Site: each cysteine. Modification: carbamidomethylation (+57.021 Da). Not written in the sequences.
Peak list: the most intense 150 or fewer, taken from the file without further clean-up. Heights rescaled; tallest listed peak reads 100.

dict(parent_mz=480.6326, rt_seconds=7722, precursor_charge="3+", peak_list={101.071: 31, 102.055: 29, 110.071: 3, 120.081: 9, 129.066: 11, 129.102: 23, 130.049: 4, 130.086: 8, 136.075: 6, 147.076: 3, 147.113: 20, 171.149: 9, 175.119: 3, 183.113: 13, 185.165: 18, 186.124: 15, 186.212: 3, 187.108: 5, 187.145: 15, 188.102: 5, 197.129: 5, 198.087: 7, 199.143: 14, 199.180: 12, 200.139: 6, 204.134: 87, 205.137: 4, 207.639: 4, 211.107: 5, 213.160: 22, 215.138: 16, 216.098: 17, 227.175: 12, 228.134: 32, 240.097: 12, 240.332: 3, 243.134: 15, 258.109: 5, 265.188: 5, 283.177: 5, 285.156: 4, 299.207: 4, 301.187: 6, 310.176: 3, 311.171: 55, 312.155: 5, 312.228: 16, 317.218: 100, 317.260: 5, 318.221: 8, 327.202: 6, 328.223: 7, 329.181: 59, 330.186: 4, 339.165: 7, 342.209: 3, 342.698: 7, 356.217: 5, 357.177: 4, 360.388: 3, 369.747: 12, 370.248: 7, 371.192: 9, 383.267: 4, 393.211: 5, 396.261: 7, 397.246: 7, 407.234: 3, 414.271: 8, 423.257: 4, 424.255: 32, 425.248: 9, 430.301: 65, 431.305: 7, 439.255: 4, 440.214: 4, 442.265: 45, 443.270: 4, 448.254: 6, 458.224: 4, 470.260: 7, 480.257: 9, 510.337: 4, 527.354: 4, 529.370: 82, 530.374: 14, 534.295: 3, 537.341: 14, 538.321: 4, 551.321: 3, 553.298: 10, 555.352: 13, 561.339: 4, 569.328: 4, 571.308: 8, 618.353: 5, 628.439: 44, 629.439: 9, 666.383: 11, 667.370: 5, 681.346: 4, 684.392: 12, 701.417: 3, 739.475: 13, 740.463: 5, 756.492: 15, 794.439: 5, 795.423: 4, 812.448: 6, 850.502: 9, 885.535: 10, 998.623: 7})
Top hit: INTILEQVVILGK (prob. 0.99)
PTMs: none
Monoisotopic mass: 1438.8759 Da
Precursor mass error: +0.0 ppm
Intensity explained: 83%
Cleavages seen: 11 of 12
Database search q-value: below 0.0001
Protein: Glutamate receptor 3 (Gria3, Q9Z2W9)
Residues: 220-232
Protein's organism: Mus musculus
Precursor neutral mass: 1438.876 Da
Order not fixed by the main ion series: I1-N2
Ions assigned:
101.071  Q immonium
102.055  E immonium
129.102  y1-H2O
130.086  y1-NH3
147.113  y1
171.149  internal VV-CO
185.165  internal VI-CO
186.124  y2-H2O
187.108  y2-NH3
187.145  internal TI-CO
188.102  internal NT-CO
197.129  internal TI-H2O
198.087  internal NT-H2O
199.143  internal VV
199.180  internal IL-CO
200.139  a2
204.134  y2
205.137  y2 M+1
211.107  b2-NH3
213.160  internal VI
215.138  internal TI
216.098  internal NT
227.175  internal IL
228.134  b2
240.097  internal EQ-H2O
243.134  internal LE
258.109  internal EQ
265.188  y5++
299.207  y3-H2O
301.187  a3
311.171  b3-H2O
312.155  b3-NH3
312.228  internal VVI
317.218  y3
318.221  y3 M+1
327.202  internal QVV
328.223  internal TIL
329.181  b3
330.186  b3 M+1
339.165  internal EQV-H2O
356.217  internal ILE
357.177  internal EQV
371.192  internal LEQ
383.267  internal VILG
414.271  a4
424.255  b4-H2O
430.301  y4
431.305  y4 M+1
442.265  b4
443.270  b4 M+1
470.260  internal LEQV
527.354  a5
529.370  y5
530.374  y5 M+1
537.341  b5-H2O
538.321  b5-NH3
555.352  b5
628.439  y6
629.439  y6 M+1
666.383  b6-H2O
667.370  b6-NH3
684.392  b6
739.475  y7-NH3
756.492  y7
794.439  b7-H2O
795.423  b7-NH3
812.448  b7
885.535  y8
998.623  y9

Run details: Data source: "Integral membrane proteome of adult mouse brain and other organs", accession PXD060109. Species sampled: Mus musculus. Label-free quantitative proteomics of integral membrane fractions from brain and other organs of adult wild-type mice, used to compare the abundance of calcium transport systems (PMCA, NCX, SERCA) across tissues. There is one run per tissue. Sample details: genotype: wild type; material: forebrain; extract: integral membrane fraction (carbonate-extracted); time: adult. The protease here was trypsin.